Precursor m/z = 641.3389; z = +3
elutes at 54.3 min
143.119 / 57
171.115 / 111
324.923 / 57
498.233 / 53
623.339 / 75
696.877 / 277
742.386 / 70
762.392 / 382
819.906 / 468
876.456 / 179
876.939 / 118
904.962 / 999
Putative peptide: IGLDMFLEMLAEEVRR
Assignment confidence: fairly high, 90%
Modifications: none
Molecular formula: C84H140N22O25S2
Share of listed intensity explained: 92%
Bond coverage: 6 of 15
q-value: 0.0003
Neutral mass: 1920.995 Da
Residues the ladder does not order: L7-R16
Assigned peaks: 623.339: y10(2+), 696.877: y11(2+), 762.392: y12(2+), 819.906: y13(2+), 876.456: y14(2+), 904.962: y15(2+), 171.115: b2, 742.386: y6-17, 143.119: a2

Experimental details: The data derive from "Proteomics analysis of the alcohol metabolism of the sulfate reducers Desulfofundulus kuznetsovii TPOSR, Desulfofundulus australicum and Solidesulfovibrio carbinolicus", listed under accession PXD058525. Conditions of this sample: material: cells; genotype: wild type; treatment: electron donor: ethanol; dose: 20 mM; medium: sulfate basal medium with cobalt and vitamin B12; time: mid-exponential phase. The proteins underwent trypsin digestion. Instrument: Orbitrap Exploris 480; fragmentation: HCD.